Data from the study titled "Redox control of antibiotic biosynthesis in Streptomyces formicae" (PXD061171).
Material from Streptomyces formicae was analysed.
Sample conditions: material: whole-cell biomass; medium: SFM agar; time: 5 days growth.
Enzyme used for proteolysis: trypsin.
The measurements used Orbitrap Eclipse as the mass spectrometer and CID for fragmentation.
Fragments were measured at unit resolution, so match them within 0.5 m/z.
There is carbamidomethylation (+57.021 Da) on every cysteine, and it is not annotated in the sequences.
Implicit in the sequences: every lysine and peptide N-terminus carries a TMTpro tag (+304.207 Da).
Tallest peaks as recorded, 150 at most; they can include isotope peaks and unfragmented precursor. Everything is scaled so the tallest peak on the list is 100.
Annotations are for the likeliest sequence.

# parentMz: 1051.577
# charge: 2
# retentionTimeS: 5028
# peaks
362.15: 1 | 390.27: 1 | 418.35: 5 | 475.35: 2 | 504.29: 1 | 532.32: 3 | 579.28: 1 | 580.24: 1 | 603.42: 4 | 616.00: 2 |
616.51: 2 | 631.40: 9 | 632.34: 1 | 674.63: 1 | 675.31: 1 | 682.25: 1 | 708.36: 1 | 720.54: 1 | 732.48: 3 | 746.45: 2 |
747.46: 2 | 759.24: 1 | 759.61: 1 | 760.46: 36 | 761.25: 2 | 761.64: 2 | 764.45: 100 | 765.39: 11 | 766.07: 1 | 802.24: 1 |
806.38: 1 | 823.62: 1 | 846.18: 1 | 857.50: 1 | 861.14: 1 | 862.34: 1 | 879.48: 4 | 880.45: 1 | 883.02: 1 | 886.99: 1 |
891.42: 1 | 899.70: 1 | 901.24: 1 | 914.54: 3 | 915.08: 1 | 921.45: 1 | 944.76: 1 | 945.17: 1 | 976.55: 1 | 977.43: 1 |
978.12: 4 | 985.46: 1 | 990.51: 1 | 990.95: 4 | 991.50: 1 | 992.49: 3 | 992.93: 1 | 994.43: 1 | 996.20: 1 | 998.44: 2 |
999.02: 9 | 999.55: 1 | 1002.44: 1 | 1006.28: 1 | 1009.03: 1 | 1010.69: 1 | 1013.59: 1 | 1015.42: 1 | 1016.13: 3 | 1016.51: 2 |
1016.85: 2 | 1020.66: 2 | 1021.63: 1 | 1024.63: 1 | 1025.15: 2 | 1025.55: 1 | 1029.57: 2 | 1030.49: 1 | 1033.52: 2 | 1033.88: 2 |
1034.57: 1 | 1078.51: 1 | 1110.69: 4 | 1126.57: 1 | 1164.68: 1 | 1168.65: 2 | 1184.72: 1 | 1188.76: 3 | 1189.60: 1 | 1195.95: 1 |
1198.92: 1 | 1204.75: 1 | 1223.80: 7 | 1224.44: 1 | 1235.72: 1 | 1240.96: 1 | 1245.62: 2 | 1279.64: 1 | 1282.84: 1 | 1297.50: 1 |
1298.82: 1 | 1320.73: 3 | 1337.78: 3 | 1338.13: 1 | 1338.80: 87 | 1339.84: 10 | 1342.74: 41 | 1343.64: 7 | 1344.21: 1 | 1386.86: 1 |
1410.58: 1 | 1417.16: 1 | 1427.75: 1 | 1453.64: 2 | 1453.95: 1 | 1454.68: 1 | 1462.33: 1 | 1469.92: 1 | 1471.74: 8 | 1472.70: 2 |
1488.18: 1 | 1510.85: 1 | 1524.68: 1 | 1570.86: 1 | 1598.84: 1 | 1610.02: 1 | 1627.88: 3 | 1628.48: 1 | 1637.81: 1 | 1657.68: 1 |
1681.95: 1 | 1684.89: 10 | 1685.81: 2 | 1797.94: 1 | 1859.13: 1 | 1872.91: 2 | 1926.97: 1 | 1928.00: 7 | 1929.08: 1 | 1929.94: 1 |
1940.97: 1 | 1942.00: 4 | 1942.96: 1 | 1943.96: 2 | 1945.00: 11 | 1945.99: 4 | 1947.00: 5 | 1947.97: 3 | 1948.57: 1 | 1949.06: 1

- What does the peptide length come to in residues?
  Its length is 17 residues.

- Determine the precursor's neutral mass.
  Neutral mass: 2101.139 Da; formula: (m/z − 1.00728) × 2.

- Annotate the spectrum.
  y6 = 764.45, y7 = 879.48, y8 = 992.49, y10 = 1188.76, y11 = 1245.62, y12 = 1342.74, y13 = 1471.74, y15 = 1627.88, y16 = 1684.89, b1 = 418.35, b2 = 475.35, b3 = 532.32, b4 = 631.40, b5 = 760.46, b7 = 914.54, b9 = 1110.69, b10 = 1223.80, b11 = 1338.80, b16 = 1928.00, y6-H2O = 746.45, y13-H2O = 1453.64, b11-H2O = 1320.73, a4 = 603.42, a5 = 732.48, b4 isotope = 632.34, y6 isotope = 765.39, y7 isotope = 880.45, y10 isotope = 1189.60, b11 isotope = 1339.84, y12 isotope = 1343.64, y13 isotope = 1472.70, y16 isotope = 1685.81, b16 isotope = 1929.08

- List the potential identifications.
  LGGVEPGPVIDPYTIDR [confident, 99%]

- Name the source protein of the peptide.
  Putative DNA polymerase III epsilon subunit (KY5_6315, A0A291QIQ6), residues 123 to 139.

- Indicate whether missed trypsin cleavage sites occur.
  No site was missed.